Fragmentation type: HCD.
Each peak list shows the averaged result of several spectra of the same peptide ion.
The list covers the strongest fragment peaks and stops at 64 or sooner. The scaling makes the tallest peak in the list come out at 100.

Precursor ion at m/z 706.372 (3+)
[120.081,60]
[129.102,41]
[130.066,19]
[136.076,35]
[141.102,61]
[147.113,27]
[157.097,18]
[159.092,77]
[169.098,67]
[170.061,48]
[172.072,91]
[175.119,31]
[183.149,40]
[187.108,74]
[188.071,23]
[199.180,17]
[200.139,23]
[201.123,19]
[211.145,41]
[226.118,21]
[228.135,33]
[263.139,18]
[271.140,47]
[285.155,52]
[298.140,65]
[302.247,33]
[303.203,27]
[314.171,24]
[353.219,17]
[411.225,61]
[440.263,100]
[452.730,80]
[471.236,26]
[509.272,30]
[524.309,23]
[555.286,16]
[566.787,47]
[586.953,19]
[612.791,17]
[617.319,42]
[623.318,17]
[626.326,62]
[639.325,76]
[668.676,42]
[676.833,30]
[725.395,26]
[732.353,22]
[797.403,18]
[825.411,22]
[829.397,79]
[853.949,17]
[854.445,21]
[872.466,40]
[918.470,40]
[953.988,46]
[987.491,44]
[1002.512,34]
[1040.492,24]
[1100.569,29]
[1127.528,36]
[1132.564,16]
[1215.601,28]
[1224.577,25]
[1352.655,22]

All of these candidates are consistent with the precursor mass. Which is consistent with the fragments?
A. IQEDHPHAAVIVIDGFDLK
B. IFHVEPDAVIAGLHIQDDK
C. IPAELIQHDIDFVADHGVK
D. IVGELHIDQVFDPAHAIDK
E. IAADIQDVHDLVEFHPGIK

Answer: C
Matched b and y ion counts: 2 for A, 4 for B, 21 for C, 4 for D and 2 for E.

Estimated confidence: very high, 99%
Assignments: 147.113 (y1), 303.203 (y3), 440.263 (y4), 555.286 (y5), 626.326 (y6), 725.395 (y7), 872.466 (y8), 987.491 (y9), 1100.569 (y10), 1215.601 (y11), 1352.655 (y12), 676.833 (y12(2+)), 797.403 (y14(2+)), 853.949 (y15(2+)), 918.470 (y16(2+)), 953.988 (y17(2+)), 1002.512 (y18(2+)), 668.676 (y18(3+)), 211.145 (b2), 411.225 (b4), 524.309 (b5), 509.272 (b9(2+)), 129.102 (y1-18), 854.445 (y8-18), 732.353 (y13-17(2+)), 183.149 (a2), 298.140 (internal PAE), 314.171 (internal AEL), 120.081 (Imm-F)